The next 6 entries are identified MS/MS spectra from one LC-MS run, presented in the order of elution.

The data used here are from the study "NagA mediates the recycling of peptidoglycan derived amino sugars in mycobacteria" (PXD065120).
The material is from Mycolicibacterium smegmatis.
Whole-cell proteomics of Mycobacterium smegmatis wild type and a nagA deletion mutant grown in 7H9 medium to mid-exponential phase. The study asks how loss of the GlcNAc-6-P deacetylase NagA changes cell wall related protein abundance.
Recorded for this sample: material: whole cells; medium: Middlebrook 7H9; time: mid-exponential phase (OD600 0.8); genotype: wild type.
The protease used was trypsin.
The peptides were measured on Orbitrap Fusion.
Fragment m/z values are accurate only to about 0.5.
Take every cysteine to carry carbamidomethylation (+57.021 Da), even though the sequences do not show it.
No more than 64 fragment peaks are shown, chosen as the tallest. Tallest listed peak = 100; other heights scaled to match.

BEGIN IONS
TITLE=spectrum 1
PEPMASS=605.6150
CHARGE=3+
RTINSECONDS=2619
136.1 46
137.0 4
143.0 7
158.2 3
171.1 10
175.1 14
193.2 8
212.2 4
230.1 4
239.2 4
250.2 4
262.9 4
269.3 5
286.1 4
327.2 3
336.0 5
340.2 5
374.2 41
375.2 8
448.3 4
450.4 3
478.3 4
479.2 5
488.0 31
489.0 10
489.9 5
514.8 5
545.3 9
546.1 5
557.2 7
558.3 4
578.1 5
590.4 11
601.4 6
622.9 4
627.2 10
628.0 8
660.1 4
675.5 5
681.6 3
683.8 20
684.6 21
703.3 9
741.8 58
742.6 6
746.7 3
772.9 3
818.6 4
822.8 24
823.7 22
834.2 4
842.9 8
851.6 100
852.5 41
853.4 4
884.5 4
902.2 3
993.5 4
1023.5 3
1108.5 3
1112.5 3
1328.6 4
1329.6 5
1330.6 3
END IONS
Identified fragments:
m/z 175.1: y(1)
m/z 374.2: y(3)
m/z 590.4: y(5)
m/z 703.3: y(6)
m/z 488.0: y(8)^2
m/z 627.2: y(10)^2
m/z 683.8: y(11)^2
m/z 741.8: y(12)^2
m/z 822.8: y(13)^2
m/z 851.6: y(14)^2
m/z 171.1: b(2)
m/z 1112.5: b(9)
m/z 158.2: y(1)-NH3
m/z 286.1: y(2)-NH3
m/z 143.0: a(2)
m/z 545.3: y(9)^2 or b(5)-H2O
m/z 842.9: y(14)-NH3^2 or y(14)-H2O^2
m/z 136.1: immonium Y
m/z 375.2: y(3) M+1
Likeliest peptide: LGYDNYDRDLTDAQR (99%)

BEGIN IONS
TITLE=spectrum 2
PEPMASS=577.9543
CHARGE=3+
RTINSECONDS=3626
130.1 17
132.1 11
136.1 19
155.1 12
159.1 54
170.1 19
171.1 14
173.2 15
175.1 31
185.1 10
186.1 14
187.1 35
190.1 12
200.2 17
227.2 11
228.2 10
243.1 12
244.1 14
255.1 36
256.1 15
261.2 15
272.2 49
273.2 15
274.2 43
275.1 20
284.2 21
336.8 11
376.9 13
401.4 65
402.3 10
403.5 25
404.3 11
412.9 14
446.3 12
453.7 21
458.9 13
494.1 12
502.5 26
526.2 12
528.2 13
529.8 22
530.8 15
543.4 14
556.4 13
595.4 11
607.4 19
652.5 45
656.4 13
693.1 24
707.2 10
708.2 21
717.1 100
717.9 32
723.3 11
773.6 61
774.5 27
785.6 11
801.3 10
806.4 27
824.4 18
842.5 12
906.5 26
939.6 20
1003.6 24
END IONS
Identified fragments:
m/z 175.1: y(1)
m/z 274.2: y(2)
m/z 336.8: y(5)^2
m/z 801.3: y(6)
m/z 458.9: y(7)^2
m/z 494.1: y(8)^2
m/z 529.8: y(9)^2
m/z 595.4: y(10)^2
m/z 652.5: y(11)^2
m/z 717.1: y(12)^2
m/z 773.6: y(13)^2
m/z 543.4: b(4)
m/z 526.2: b(4)-NH3
m/z 272.2: a(2)
m/z 401.4: y(6)^2 or a(3)
m/z 656.4: b(5)-H2O or b(11)-H2O^2
m/z 159.1: immonium W
Likeliest peptide: WLENMAADERIEVR (99%)

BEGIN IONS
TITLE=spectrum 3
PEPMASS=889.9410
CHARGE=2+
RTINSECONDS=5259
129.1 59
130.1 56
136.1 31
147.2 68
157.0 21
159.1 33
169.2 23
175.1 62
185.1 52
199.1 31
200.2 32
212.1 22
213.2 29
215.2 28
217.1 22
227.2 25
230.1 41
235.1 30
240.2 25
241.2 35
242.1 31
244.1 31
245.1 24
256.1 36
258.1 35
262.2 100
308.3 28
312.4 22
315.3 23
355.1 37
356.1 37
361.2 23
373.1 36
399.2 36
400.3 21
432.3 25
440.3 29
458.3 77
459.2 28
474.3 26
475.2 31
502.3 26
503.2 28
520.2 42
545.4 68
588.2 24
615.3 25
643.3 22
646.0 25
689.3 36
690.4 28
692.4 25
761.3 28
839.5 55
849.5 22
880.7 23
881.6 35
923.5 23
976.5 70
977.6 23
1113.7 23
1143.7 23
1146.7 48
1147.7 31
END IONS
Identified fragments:
m/z 147.2: y(1)
m/z 262.2: y(2)
m/z 361.2: y(3)
m/z 458.3: y(4)
m/z 545.4: y(5)
m/z 692.4: y(6)
m/z 839.5: y(7)
m/z 976.5: y(8)
m/z 1146.7: y(10)
m/z 761.3: y(13)^2
m/z 258.1: b(2)
m/z 373.1: b(3)
m/z 520.2: b(4)
m/z 690.4: b(6)
m/z 129.1: y(1)-H2O
m/z 440.3: y(4)-H2O
m/z 240.2: b(2)-H2O
m/z 355.1: b(3)-H2O
m/z 356.1: b(3)-NH3
m/z 502.3: b(4)-H2O
m/z 503.2: b(4)-NH3
m/z 615.3: b(5)-H2O
m/z 923.5: b(8)-NH3
m/z 230.1: a(2)
m/z 459.2: y(4) M+1
m/z 977.6: y(8) M+1
m/z 1147.7: y(10) M+1
Likeliest peptide: QEDFIGIHFFSPVDK (99%)

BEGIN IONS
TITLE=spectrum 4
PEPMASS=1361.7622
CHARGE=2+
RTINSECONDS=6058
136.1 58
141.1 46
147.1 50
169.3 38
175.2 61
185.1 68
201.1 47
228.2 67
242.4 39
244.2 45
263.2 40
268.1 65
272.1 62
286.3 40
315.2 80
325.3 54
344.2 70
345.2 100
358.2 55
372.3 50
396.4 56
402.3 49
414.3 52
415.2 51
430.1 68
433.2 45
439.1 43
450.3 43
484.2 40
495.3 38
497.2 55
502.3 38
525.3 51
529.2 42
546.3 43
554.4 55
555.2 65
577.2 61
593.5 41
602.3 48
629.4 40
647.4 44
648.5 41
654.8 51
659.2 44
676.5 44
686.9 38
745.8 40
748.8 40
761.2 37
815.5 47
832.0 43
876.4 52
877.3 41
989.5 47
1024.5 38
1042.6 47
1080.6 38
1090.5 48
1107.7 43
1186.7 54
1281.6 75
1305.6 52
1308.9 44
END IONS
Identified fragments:
m/z 147.1: y(1)
m/z 402.3: y(4)
m/z 1080.6: y(10)
m/z 577.2: b(5)
m/z 676.5: b(6)
m/z 876.4: b(8)
m/z 989.5: b(9)
m/z 1090.5: b(10)
m/z 659.2: b(6)-NH3
Likeliest peptide: MTTQDVEAITPQTLINIRPVVAAIK (90%)

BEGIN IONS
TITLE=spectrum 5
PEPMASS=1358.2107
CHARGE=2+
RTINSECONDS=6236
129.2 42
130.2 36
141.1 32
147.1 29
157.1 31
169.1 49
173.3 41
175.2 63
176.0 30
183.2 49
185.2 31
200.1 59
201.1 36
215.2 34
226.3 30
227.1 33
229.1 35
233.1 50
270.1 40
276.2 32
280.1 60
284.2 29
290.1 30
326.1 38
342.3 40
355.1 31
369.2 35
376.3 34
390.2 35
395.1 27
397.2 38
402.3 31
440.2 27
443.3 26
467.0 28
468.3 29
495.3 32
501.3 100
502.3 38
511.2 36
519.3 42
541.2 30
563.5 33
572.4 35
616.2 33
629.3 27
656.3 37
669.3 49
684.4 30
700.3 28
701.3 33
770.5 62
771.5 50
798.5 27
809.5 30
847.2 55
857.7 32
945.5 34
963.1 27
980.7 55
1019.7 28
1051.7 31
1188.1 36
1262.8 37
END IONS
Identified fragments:
m/z 175.2: y(1)
m/z 402.3: y(4)
m/z 501.3: y(5)
m/z 616.2: y(6)
m/z 770.5: y(8)
m/z 980.7: y(10)
m/z 1051.7: y(11)
m/z 280.1: b(3)
m/z 669.3: b(6)
m/z 798.5: b(7)
m/z 157.1: y(1)-H2O
m/z 502.3: y(5) M+1
Likeliest peptide: AAHPYEEPAFDILPLAPIPGDVGIGR (90%)

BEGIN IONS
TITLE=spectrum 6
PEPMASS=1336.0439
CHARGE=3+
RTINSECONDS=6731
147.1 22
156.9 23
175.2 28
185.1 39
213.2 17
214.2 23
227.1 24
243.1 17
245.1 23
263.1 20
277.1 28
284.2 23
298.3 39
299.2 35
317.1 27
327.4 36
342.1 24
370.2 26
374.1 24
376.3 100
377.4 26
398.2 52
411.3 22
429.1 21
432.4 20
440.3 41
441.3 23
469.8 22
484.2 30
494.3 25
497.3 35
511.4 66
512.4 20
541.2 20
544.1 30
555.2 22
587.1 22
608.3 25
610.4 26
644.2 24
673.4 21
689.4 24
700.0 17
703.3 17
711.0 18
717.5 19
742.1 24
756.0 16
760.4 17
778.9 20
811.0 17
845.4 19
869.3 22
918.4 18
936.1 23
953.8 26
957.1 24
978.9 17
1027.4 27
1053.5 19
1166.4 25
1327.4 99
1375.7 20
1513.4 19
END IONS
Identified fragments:
m/z 175.2: y(1)
m/z 689.4: y(6)
m/z 760.4: y(7)
m/z 185.1: b(2)
m/z 298.3: b(3)
m/z 440.3: b(5)
m/z 511.4: b(6)
m/z 610.4: b(7)
m/z 512.4: b(6) M+1
Likeliest peptide: ALLAAAVDQEPFEPVSSAVVSGLKDEPALDILAGWLASR (90%)